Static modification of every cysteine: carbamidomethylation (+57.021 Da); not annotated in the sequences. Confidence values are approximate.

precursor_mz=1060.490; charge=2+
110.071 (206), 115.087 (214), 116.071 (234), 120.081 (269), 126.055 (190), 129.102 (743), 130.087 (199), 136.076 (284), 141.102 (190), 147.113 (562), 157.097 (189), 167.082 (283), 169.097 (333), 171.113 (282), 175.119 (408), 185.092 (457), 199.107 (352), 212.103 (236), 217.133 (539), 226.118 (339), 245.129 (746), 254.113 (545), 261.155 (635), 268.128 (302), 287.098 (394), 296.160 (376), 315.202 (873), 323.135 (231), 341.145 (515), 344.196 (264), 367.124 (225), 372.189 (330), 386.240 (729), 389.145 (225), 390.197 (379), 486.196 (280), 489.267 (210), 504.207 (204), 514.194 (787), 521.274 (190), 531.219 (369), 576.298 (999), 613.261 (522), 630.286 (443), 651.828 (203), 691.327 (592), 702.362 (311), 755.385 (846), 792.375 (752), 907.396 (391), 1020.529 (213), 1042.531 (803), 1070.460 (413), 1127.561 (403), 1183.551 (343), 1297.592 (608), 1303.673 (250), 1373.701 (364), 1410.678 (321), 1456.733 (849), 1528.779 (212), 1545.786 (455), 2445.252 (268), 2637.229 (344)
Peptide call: STPSSSYLNLYDTN(+0.98)SVENK (confidence 98%)
Mods: deamidation on N14
Elemental formula: C90H138N22O37
Share of listed intensity explained: 31%
Bond coverage: 12 of 18
Precursor neutral mass: 2118.965 Da
Order not shown by the fragments: S1-Y7
Assignments: 129.102 -> y1-H2O, 130.087 -> y1-NH3, 136.076 -> immonium Y, 147.113 -> y1, 261.155 -> y2, 268.128 -> b3-H2O, 372.189 -> y3-H2O, 390.197 -> y3, 489.267 -> y4, 576.298 -> y5, 691.327 -> y6, 792.375 -> y7, 907.396 -> y8, 1070.460 -> y9, 1183.551 -> y10, 1297.592 -> y11, 1410.678 -> y12

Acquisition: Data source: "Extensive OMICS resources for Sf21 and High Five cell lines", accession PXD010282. The study's record names Spodoptera frugiperda and Trichoplusia ni. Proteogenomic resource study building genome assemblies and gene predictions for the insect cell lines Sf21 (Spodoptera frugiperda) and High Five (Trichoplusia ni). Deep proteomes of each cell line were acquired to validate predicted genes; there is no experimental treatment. Sample details: strain: Sf21; material: cells; extract: tryptic peptides, high pH reversed-phase prefractionated; method: MaxQuant Andromeda peak list, HCD FTMS. Protease: trypsin. Fragments with a clear isotope pattern were recalculated as singly charged ions.